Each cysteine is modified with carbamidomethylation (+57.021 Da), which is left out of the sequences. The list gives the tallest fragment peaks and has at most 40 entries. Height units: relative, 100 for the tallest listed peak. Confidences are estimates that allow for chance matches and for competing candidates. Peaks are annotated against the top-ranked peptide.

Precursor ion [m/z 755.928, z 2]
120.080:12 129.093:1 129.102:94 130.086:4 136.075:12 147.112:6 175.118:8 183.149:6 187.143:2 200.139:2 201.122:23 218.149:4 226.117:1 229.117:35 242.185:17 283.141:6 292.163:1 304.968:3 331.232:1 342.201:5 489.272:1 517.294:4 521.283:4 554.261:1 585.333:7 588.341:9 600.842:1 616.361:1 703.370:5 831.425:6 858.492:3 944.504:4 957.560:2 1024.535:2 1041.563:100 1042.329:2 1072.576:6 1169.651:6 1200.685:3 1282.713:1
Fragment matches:
m/z 1041.56: y9
m/z 229.12: b2
m/z 201.12: a2
m/z 242.19: internal LK
m/z 588.34: y5
m/z 175.12: y1
m/z 585.33: y10^2
m/z 1169.65: y10
m/z 831.43: y7
m/z 703.37: y6
m/z 342.20: b3
m/z 521.28: y9^2
m/z 944.50: y8
m/z 1024.54: y9-17
m/z 489.27: y4
ID: DLLKPIQDVNSLR
How sure: 99%
Mods: none | Theoretical neutral mass: 1509.8515 Da | Matched intensity: 56% | Bond coverage: 9 of 12 | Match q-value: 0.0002 | Source protein: Lysine-specific demethylase 3A (Kdm3a, Q6PCM1) | Position in protein: 145-157 | Organism: Mus musculus | Measured neutral mass: 1509.841 Da | Order not shown by the fragments: D1-L2, N10-L12

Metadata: Sample from Mus musculus. Recorded for this sample: material: male germ cells; fraction: fraction 3. Protein digestion was performed with trypsin. Acquisition details: instrument Q Exactive HF, fragmentation HCD.